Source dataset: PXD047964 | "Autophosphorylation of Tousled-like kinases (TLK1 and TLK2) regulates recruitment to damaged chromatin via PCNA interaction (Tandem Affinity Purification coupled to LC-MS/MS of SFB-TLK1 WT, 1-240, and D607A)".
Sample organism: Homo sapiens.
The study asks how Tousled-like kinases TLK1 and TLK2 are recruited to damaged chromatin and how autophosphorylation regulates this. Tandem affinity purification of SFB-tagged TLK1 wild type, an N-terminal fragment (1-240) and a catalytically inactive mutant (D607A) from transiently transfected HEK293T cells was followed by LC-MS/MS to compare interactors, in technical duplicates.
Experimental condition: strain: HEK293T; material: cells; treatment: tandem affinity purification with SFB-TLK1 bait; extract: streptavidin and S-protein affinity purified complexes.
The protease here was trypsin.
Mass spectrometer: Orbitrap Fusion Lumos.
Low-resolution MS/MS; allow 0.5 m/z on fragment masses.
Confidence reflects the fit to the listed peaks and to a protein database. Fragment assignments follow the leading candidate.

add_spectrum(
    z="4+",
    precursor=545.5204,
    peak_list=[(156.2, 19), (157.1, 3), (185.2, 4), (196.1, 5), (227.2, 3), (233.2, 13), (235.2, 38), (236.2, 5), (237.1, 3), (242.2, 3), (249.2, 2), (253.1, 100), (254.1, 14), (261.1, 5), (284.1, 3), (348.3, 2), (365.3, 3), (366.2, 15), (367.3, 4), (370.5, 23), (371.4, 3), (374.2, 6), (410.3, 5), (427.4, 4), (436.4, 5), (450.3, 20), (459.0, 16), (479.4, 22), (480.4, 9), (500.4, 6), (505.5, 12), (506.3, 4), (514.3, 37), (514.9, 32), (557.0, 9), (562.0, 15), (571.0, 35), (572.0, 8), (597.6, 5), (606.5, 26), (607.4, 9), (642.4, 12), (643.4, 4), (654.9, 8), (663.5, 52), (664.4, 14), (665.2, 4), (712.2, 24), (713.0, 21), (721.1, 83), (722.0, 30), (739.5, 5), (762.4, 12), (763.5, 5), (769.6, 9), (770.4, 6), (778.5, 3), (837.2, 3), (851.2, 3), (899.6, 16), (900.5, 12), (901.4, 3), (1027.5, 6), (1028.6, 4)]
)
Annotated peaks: [(156.2, "y1+"), (253.1, "y2+"), (366.2, "y3+"), (479.4, "y4+"), (642.4, "y5+"), (739.5, "y6+"), (370.5, "y6++"), (762.4, "b6+"), (899.6, "b7+"), (450.3, "b7++"), (1027.5, "b8+"), (514.3, "b8++"), (571.0, "b9++"), (606.5, "b10++"), (721.1, "b12++"), (769.6, "b13++"), (851.2, "b14++"), (235.2, "y2-H2O+"), (348.3, "y3-H2O+"), (227.2, "b2-H2O+"), (562.0, "b9-H2O++ or b14-H2O+++"), (663.5, "b11++ or b5+"), (367.3, "y3+ 13C"), (480.4, "y4+ 13C"), (643.4, "y5+ 13C"), (763.5, "b6+ 13C"), (900.5, "b7+ 13C"), (1028.6, "b8+ 13C")]
Candidate sequences: {"EDRFDVHQLANDPYLLPH": "99%"}
Chemical formula: C98H143N27O30; Monoisotopic mass: 2178.0494 Da; Precursor mass error: +1.4 ppm; Protein match: Serine/threonine-protein kinase tousled-like 1 (TLK1, Q9UKI8); Protein positions: 720-737; Stretches of unproven order: E1-V6, N11-D12